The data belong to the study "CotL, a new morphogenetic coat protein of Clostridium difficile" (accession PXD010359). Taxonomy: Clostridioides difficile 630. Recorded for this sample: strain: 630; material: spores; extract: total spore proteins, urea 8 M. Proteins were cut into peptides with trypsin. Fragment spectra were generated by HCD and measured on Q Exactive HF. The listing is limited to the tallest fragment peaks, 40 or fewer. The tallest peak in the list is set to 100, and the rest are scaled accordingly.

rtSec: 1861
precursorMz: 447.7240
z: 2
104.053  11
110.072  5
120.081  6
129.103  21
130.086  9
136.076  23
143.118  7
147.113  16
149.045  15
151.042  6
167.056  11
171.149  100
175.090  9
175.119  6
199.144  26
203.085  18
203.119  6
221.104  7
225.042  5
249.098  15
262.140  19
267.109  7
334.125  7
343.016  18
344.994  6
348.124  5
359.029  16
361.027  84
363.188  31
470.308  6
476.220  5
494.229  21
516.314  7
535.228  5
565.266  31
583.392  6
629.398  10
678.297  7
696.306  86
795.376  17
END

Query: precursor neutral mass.
Neutral mass = 2 × (m/z − 1.00728) = 893.433 Da.

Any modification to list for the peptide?
Modifications to report: none.

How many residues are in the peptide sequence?
8 residues.

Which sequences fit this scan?
VVMAMTDK
P(correct): 99%

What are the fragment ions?
104.05 is Imm-M; 129.10 is y(1)-H2O; 130.09 is y(1)-NH3; 147.11 is y(1); 171.15 is a(2); 175.09 is internal MA-CO; 199.14 is b(2); 203.09 is internal MA; 262.14 is y(2); 334.13 is internal MAM; 348.12 is internal MTD; 363.19 is y(3); 476.22 is y(4)-H2O; 494.23 is y(4); 565.27 is y(5); 678.30 is y(6)-H2O; 696.31 is y(6); 795.38 is y(7)